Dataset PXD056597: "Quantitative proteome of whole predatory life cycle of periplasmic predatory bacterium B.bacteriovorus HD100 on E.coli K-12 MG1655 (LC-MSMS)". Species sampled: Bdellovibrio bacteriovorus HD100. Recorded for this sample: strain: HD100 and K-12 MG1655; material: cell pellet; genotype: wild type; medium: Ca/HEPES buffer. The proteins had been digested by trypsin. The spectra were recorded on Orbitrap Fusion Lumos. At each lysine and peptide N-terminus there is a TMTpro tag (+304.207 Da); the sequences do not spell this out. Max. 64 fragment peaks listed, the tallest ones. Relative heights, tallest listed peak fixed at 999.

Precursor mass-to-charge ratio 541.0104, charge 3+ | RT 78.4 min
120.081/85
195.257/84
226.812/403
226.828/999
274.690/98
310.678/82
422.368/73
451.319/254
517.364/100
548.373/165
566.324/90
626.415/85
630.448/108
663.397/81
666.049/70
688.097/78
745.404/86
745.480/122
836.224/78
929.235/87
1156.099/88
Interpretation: VLLSLQDPK
Probability correct: 99%
Modifications: only the fixed ones
Elemental formula: C62[13C]14H131N13[15N]4O20
Monoisotopic mass: 1620.0107 Da
Precursor mass error: -0.8 ppm
Intensity explained: 24%
Protein match: Chromosome partitioning protein (parB, Q6MGM0)
Position in protein: 233-241
Observed mass: 1620.009 Da
Ions assigned: [(274.690, "y2^2"), (451.319, "y1"), (517.364, "b2"), (548.373, "y2"), (630.448, "b3"), (663.397, "y3")]